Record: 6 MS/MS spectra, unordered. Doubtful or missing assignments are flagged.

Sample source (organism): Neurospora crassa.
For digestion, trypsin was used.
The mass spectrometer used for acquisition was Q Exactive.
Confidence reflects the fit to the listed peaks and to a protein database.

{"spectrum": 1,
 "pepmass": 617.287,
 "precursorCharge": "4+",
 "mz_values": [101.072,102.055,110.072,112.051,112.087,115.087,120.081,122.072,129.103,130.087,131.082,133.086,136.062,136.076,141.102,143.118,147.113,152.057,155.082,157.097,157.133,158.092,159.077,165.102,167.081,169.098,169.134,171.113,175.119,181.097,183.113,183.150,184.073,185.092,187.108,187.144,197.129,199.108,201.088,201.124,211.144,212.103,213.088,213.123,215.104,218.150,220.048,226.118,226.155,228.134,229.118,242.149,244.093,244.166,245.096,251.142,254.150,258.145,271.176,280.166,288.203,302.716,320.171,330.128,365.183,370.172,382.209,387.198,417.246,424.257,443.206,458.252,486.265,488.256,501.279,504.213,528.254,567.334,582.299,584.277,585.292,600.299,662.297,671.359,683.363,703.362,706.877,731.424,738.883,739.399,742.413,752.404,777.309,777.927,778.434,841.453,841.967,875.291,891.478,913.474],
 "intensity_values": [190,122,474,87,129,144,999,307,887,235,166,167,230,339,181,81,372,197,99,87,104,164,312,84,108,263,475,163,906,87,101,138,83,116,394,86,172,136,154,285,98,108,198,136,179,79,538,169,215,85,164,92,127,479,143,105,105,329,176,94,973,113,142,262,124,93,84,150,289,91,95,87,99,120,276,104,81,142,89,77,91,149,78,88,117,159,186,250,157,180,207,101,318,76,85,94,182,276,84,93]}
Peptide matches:
1. RYS(ph)DSADIAIERPASTYPM(ox)PK as its M+2 isotope	55%
2. RYSDS(ph)ADIAIERPASTYPM(ox)PK as its M+2 isotope	40%
Annotated peaks (top candidate):
| m/z | ion |
|---|---|
| 102.055 | imm. E |
| 112.087 | imm. R-NH3 |
| 129.103 | y1-H2O |
| 130.087 | y1-NH3 |
| 136.076 | imm. Y |
| 147.113 | y1 |
| 226.155 | y2-H2O |
| 244.093 | b3++ |
| 244.166 | y2 |
| 320.171 | b2 |
| 424.257 | y4-CH4SO |
| 488.256 | y4 |
| 504.213 | b4-H3PO4 |
| 582.299 | y10++ |
| 662.297 | b6-H3PO4 |
| 671.359 | y12-CH4SO++ |
| 703.362 | y12++ |
| 706.877 | y13-CH4SO++ |
| 738.883 | y13++ |
| 777.309 | b7-H3PO4 |
| 875.291 | b7 |

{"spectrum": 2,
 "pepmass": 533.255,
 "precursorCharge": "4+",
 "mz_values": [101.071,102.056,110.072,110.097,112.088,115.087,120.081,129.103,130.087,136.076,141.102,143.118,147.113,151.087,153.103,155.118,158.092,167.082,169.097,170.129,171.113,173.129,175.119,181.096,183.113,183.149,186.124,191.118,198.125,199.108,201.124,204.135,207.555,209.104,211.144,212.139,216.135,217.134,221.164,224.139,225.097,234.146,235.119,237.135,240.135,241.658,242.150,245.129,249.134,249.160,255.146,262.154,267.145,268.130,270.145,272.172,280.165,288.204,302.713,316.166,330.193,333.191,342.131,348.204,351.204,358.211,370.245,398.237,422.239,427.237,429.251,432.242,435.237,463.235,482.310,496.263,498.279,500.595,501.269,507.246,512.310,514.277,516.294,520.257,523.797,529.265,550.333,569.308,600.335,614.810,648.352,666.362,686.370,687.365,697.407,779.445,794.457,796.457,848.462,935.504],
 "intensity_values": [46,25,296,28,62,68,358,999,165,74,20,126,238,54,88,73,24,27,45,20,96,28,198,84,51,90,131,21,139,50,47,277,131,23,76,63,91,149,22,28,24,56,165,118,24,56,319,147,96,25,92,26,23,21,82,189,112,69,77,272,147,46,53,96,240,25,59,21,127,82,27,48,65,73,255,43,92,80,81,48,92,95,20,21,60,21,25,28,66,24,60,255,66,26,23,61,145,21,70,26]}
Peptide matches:
1. HPLPSAGESHAFQAVS(ph)PTSK as its M+2 isotope	90%
Annotated peaks:
| m/z | ion |
|---|---|
| 101.071 | imm. Q |
| 102.056 | imm. E |
| 110.072 | imm. H |
| 120.081 | imm. F |
| 129.103 | y1-H2O |
| 130.087 | y1-NH3 |
| 147.113 | y1 |
| 216.135 | y2-H2O |
| 234.146 | y2 |
| 235.119 | b2 |
| 330.193 | b3-H2O |
| 348.204 | b3 |
| 432.242 | y4 |
| 501.269 | y5-H3PO4 |
| 507.246 | b10++ |
| 514.277 | b5-H2O |
| 600.335 | y6-H3PO4 |

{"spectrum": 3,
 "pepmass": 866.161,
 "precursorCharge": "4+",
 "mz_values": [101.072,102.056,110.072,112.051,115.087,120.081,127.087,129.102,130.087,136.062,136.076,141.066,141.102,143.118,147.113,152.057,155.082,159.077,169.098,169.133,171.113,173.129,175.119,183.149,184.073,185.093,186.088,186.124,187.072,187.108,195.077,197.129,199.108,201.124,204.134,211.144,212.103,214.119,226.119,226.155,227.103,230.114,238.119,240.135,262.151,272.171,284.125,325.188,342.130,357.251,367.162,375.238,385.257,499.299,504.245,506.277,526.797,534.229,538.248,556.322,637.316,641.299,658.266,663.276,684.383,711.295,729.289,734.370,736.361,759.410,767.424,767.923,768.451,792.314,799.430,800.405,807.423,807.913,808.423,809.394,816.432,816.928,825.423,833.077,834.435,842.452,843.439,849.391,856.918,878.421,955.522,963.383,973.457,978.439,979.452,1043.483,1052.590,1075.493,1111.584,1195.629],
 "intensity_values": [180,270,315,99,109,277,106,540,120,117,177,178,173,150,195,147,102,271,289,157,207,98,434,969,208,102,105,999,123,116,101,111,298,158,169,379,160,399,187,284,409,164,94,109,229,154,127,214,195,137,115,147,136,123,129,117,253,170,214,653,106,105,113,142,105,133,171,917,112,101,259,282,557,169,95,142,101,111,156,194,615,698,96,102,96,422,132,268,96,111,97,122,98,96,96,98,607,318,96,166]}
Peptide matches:
1. S(ph)QHSMSAIGSGQASGTGSVASPELTPIGTQPANVR as its M+1 isotope	15%
2. SQHSMSAIGSGQASGTGSVAS(ph)PELTPIGTQPANVR as its M+1 isotope	15%
3. SQHSMSAIGS(ph)GQASGTGSVASPELTPIGTQPANVR as its M+1 isotope	10%
Annotated peaks (top candidate):
| m/z | ion |
|---|---|
| 101.072 | imm. Q |
| 102.056 | imm. E |
| 110.072 | imm. H |
| 175.119 | y1 |
| 526.797 | y10++ |
| 556.322 | y5 |
| 684.383 | y6 |
| 711.295 | b7-H3PO4 |
| 767.424 | y7-H2O |
| 825.423 | y8-NH3 |
| 842.452 | y8 |
| 1052.590 | y10 |

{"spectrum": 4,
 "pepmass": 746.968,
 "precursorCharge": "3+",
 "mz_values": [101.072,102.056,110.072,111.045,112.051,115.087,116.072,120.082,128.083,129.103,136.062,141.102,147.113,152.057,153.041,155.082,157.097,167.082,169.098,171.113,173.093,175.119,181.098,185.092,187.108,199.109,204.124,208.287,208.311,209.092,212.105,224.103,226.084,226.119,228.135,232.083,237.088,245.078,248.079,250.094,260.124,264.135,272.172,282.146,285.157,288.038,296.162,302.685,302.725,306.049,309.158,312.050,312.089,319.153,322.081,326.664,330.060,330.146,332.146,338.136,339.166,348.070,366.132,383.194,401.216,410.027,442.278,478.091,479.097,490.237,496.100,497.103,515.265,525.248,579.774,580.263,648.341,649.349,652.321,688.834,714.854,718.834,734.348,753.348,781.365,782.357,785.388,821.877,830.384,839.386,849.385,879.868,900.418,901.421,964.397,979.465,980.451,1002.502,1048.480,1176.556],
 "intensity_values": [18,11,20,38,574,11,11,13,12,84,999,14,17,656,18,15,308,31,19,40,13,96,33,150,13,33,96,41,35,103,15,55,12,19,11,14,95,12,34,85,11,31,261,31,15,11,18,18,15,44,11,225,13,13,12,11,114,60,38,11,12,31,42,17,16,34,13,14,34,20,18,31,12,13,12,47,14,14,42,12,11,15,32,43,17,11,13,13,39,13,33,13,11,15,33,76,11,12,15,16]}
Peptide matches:
1. SPPTPGS(ph)PYQS(ph)PTEHNEPR as its M+1 isotope	55%
2. SPPT(ph)PGSPYQS(ph)PTEHNEPR as its M+1 isotope	40%
Annotated peaks (top candidate):
| m/z | ion |
|---|---|
| 101.072 | imm. Q |
| 102.056 | imm. E |
| 110.072 | imm. H |
| 157.097 | a2 |
| 167.082 | b2-H2O |
| 175.119 | y1 |
| 185.092 | b2 |
| 264.135 | b3-H2O |
| 272.172 | y2 |
| 282.146 | b3 |
| 296.162 | internal-PPT |
| 322.081 | internal-PGS(ph) |
| 326.664 | y5++ |
| 383.194 | b4 |
| 401.216 | y3 |
| 490.237 | y8++ |
| 515.265 | y4 |
| 652.321 | y5 |
| 718.834 | y12-H3PO4++ |
| 781.365 | y6 |
| 964.397 | b9 |
| 979.465 | y8 |
| 1048.480 | y9-H3PO4 |
| 1176.556 | y10-H3PO4 |

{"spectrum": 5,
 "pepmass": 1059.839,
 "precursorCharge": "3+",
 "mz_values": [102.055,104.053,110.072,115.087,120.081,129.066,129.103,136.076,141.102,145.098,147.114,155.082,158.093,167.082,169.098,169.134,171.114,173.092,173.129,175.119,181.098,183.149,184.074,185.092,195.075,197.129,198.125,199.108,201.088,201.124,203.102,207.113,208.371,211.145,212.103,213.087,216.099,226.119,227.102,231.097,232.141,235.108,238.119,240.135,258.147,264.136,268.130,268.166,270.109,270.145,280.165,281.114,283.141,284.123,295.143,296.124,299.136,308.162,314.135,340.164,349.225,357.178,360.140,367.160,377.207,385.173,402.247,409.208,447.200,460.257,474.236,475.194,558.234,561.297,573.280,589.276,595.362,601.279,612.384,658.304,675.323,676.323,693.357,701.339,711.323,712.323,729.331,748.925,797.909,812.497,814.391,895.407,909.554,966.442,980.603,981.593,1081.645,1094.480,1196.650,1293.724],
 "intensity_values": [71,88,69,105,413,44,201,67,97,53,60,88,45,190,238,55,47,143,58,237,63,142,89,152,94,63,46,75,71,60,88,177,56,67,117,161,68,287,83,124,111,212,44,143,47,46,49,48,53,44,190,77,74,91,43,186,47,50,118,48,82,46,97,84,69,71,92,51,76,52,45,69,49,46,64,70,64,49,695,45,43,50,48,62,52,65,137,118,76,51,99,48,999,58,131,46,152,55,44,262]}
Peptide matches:
1. SFMPQGGGGFGAPS(ph)PITTNPDTAPSIPIGLGR	60%
2. SFMPQGGGGFGAPSPITT(ph)NPDTAPSIPIGLGR	15%
3. SFMPQGGGGFGAPSPIT(ph)TNPDTAPSIPIGLGR	15%
Annotated peaks (top candidate):
| m/z | ion |
|---|---|
| 104.053 | imm. M |
| 120.081 | imm. F |
| 158.093 | y1-NH3 |
| 175.119 | y1 |
| 207.113 | a2 |
| 226.119 | internal-GAP |
| 232.141 | y2 |
| 235.108 | b2 |
| 268.166 | internal-PIG |
| 270.145 | internal-TAP |
| 283.141 | internal-PQG |
| 296.124 | internal-PDT-H2O |
| 314.135 | internal-PDT |
| 340.164 | internal-PQGG |
| 357.178 | internal-TAPS |
| 385.173 | internal-PDTA |
| 402.247 | y4 |
| 475.194 | internal-PS(ph)PI |
| 595.362 | y6-NH3 |
| 612.384 | y6 |
| 812.497 | y8 |
| 909.554 | y9 |
| 980.603 | y10 |
| 1081.645 | y11 |
| 1094.480 | b12 |
| 1196.650 | y12 |
| 1293.724 | y13 |

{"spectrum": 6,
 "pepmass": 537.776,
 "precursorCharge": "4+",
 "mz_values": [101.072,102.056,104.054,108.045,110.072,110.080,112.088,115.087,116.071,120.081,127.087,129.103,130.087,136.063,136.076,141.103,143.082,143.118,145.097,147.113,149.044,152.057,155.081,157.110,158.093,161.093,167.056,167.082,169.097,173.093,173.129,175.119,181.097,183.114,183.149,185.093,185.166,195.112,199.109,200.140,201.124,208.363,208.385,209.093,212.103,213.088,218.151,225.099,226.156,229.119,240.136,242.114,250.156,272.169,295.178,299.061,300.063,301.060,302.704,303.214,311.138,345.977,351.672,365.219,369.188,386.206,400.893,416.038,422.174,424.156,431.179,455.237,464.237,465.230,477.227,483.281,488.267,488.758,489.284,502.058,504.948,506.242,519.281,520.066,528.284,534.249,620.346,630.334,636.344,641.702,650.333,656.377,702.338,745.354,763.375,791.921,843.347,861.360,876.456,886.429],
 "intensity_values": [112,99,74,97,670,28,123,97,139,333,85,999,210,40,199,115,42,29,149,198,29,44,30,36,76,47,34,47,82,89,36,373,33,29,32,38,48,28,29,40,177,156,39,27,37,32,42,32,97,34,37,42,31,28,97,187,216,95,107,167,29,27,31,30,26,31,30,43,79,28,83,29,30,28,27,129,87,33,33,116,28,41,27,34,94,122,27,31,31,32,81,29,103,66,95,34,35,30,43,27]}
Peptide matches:
1. TAS(ph)PKPGTTIKVDDKYFAK as its M+1 isotope	90%
Annotated peaks:
| m/z | ion |
|---|---|
| 120.081 | imm. F |
| 129.103 | y1-H2O |
| 130.087 | y1-NH3 |
| 136.076 | imm. Y |
| 145.097 | a2 |
| 147.113 | y1 |
| 155.081 | b2-H2O |
| 173.093 | b2 |
| 183.114 | y3++ |
| 200.140 | y2-H2O |
| 201.124 | y2-NH3 |
| 218.151 | y2 |
| 242.114 | b3-H3PO4 |
| 365.219 | y3 |
| 386.206 | y6++ |
| 528.284 | y4 |
| 656.377 | y5 |
| 791.921 | y14++ |
| 886.429 | y7 |